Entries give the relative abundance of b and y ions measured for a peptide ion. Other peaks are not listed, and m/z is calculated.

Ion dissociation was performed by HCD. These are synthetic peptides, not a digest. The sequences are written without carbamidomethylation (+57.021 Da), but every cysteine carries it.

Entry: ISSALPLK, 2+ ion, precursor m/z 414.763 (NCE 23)
147.113=27 y1,201.123=336 b2,235.670=3 y4++,260.197=7 y2,288.155=5 b3,314.705=14 y6++
357.250=217 y3,359.193=26 b4,470.334=58 y4,472.277=10 b5,541.371=72 y5,569.329=10 b6
628.403=809 y6,682.413=3 b7,715.435=999 y7

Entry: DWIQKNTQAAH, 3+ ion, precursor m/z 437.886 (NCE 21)
156.077=132 y1,213.608=8 y4++,227.114=15 y2,264.132=18 y5++,298.151=50 y3,302.114=388 b2
385.201=106 y7++,415.198=38 b3,426.210=91 y4,443.725=14 b7++,449.230=261 y8++,505.773=999 y9++
507.754=11 b8++,527.257=36 y5,598.812=11 y10++,641.300=36 y6,671.351=8 b5,769.395=59 y7
785.394=12 b6

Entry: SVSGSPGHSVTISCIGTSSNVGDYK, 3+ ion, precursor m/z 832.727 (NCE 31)
147.113=247 y1,187.108=447 b2,310.176=241 y2,482.225=344 y4,581.293=279 y5,695.336=203 y6
709.326=286 b8,782.368=329 y7,814.391=246 b17++,869.400=304 y8,970.448=271 y9,996.474=416 b11
1027.469=999 y10,1109.559=226 b12,1140.553=308 y11

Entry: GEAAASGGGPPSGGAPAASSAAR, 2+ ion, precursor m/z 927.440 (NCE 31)
175.119=64 y1,187.071=45 b2,246.156=51 y2,258.108=165 b3,317.193=31 y3,329.146=101 b4
400.183=69 b5,404.225=70 y4,487.215=29 b6,491.257=128 y5,544.236=23 b7,550.278=53 y13++
562.294=87 y6,598.805=999 y14++,601.258=38 b8,627.315=60 y15++,633.331=27 y7,655.826=18 y16++
658.279=92 b9,684.337=36 y17++,727.853=55 y18++,730.384=536 y8,755.332=12 b10,763.371=52 y19++
798.890=37 y20++,801.421=75 y9,834.408=25 y21++,858.443=117 y10,915.464=235 y11,939.417=23 b12
1002.496=97 y12,1053.460=18 b14,1099.549=313 y13,1124.497=36 b15,1196.602=568 y14,1253.623=243 y15
1310.645=195 y16,1367.666=314 y17,1454.698=291 y18,1525.735=70 y19

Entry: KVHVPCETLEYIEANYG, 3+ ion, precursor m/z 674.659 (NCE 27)
228.171=118 b2,239.103=627 y2,353.146=69 y3,365.230=61 b3,464.298=319 b4,476.239=105 b8++
532.781=104 b9++,597.303=397 b10++,678.834=999 b11++,721.381=91 b6,735.376=494 b12++,799.898=574 b13++
835.416=508 b14++,850.424=69 b7,892.438=654 b15++,1064.556=62 b9,1193.598=129 b10

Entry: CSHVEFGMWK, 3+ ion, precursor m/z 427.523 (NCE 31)
147.113=639 y1,193.068=30 b3++,307.124=206 b5++,333.192=986 y2,385.129=762 b3,464.233=271 y3
484.197=346 b4,521.254=999 y4,560.766=42 y9++,613.240=369 b5,668.323=482 y5,817.330=190 b7
896.433=125 y7

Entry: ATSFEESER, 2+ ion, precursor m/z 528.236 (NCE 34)
173.092=233 b2,175.119=134 y1,260.124=14 b3,304.162=32 y2,391.194=209 y3,398.677=44 y6++
407.193=3 b4,442.193=4 y7++,492.717=10 y8++,520.236=436 y4,649.279=773 y5,796.347=460 y6
883.379=999 y7,984.427=46 y8

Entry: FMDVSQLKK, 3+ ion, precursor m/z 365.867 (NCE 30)
147.113=205 y1,275.208=326 y2,279.116=80 b2,302.195=93 y5++,351.729=103 y6++,388.292=214 y3
394.143=103 b3,409.243=112 y7++,474.763=48 y8++,516.350=70 y4,603.382=999 y5,702.451=273 y6
817.478=410 y7

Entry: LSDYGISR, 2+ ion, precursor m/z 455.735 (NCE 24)
175.119=25 y1,201.123=325 b2,262.151=85 y2,316.150=165 b3,355.677=5 y6++,375.235=57 y3
399.193=19 y7++,432.257=484 y4,479.214=20 b4,536.235=18 b5,595.320=443 y5,649.319=12 b6
710.347=999 y6,797.379=908 y7

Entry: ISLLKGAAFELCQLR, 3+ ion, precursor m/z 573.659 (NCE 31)
175.119=417 y1,201.123=641 b2,288.203=156 y2,288.650=83 y4++,314.207=173 b3,345.192=170 y5++
416.262=258 y3,576.292=999 y4,646.843=254 y11++,689.376=787 y5,703.385=216 y12++,716.387=117 b13++
754.482=285 b8,759.927=220 y13++,803.443=557 y14++,818.419=434 y6,901.551=147 b9,965.487=79 y7
1030.593=214 b10,1164.583=165 y10

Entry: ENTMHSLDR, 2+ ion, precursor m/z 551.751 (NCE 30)
175.119=343 y1,244.093=135 b2,290.146=72 y2,314.164=329 y5++,345.140=225 b3,379.684=103 y6++
403.230=118 y3,430.208=266 y7++,476.181=21 b4,487.230=245 y8++,490.262=708 y4,613.240=88 b5
627.321=999 y5,700.272=28 b6,758.361=374 y6,813.356=12 b7,859.409=337 y7,928.383=76 b8
973.452=26 y8

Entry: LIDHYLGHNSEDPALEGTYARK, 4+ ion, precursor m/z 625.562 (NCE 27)
147.113=48 y1,227.175=69 b2,269.161=40 y4++,303.214=17 y2,319.685=57 y5++,342.202=27 b3
348.195=175 y6++,374.251=90 y3,412.717=135 y7++,465.549=25 b12+++,469.259=150 y8++,475.248=110 b8++
497.900=81 b13+++,521.579=16 b14+++,532.270=112 b9++,537.314=158 y4,553.304=252 y10++,559.274=31 b15+++
563.273=44 y15+++,575.786=37 b10++,582.280=54 y16+++,602.288=30 b16+++,610.817=38 y11++,619.974=100 y17+++
638.362=125 y5,640.307=46 b11++,642.325=35 b5,674.329=54 y18+++,675.338=56 y12++,695.383=518 y6
697.820=765 b12++,718.854=130 y13++,720.015=91 y19+++,746.347=202 b13++,758.358=424 y20+++,775.876=121 y14++
781.865=999 b14++,796.052=57 y21+++,812.430=43 b7,824.426=453 y7,838.407=267 b15++,872.916=34 y16++
902.929=49 b16++,931.439=23 b17++,937.510=80 y8,1394.634=35 b12